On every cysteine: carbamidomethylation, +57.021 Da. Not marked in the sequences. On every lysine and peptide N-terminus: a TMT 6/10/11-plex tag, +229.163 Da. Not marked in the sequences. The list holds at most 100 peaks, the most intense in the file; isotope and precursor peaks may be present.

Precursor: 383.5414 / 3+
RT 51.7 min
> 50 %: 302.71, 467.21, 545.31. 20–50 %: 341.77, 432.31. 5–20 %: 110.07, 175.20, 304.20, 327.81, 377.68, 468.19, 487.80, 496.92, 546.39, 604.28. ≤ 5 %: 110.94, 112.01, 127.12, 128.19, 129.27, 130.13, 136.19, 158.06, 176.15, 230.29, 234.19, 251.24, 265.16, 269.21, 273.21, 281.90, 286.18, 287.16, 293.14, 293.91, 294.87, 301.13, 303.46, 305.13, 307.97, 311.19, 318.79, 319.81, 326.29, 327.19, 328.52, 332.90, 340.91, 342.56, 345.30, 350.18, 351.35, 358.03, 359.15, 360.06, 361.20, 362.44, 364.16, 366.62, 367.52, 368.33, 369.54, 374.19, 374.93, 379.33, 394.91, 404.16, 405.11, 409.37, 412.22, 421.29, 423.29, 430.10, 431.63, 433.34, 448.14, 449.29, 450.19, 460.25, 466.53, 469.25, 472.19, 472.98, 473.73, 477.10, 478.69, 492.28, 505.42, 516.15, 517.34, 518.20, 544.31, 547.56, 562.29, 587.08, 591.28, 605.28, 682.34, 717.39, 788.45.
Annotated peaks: Imm-H (110.07), y1 (175.20), y4++ (302.71), y2 (304.20), b4++ (341.77), y5++ (359.15), b1 (361.20), p-H2O+++ (377.68), b5++ (423.29), b2 (432.31), b2 iso1 (433.34), y3 (467.21), y3 iso1 (468.19), b6++ (487.80), a3 (517.34), b3 (545.31), b3 iso1 (546.39), y4 (604.28), y4 iso1 (605.28), b4 (682.34)
Candidate: MALHYER (prob. 99%)
Modifications: only the fixed ones | Formula: C48[13C]4H82N13[15N]O13S | Calculated monoisotopic mass: 1147.6011 Da | Precursor error: +1.1 ppm | Matched intensity: 80% | Cleavages seen: 6 of 6 | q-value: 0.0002 | From protein: Coatomer subunit gamma (PAPYR_2264, A0ABQ8UPY7) | Order not shown by the fragments: none

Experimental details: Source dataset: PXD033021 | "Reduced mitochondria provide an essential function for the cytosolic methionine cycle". This sample is of Paratrimastix pyriformis origin. The protease used was trypsin. The measurements used Orbitrap Fusion as the mass spectrometer and CID for fragmentation. Fragment m/z values are accurate only to about 0.5.